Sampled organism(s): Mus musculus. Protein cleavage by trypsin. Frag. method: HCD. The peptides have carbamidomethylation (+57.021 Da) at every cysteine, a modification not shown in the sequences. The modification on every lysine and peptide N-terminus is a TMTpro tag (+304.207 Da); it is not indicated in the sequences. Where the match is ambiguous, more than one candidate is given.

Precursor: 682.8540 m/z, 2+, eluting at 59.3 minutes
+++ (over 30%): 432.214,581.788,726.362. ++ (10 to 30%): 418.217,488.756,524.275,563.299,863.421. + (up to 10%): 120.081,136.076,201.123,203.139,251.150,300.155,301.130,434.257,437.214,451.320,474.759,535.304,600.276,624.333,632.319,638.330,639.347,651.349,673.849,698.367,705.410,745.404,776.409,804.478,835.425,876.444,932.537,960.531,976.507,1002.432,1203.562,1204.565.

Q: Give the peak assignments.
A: 136.076 [imm(Y)]; 203.139 [y(2)]; 251.150 [int HL]; 300.155 [y(3)-H2O]; 301.130 [int YH]; 432.214 [b(4)++]; 434.257 [b(1)]; 437.214 [int HLAD]; 488.756 [b(5)++]; 524.275 [b(6)++]; 535.304 [a(2)]; 563.299 [b(2)]; 581.788 [b(7)++]; 638.330 [b(8)++]; 639.347 [y(6)]; 673.849 [parent-H2O++]; 698.367 [a(3)]; 726.362 [b(3)]; 835.425 [a(4)]; 863.421 [b(4)]; 976.507 [b(5)]

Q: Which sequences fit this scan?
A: EEYHLADLA (0.99)

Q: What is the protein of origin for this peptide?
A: Small ribosomal subunit protein mS27 (Mrps27, Q8BK72), residues 46 to 54.

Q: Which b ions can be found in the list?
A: b1, b2, b3, b4, b5, b6, b7 and b8.

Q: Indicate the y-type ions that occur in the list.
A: y2 and y6.

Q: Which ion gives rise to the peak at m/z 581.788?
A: Assignment for m/z 581.788: b(7)++, i.e. the first 7 residues (EEYHLAD), charge 2+.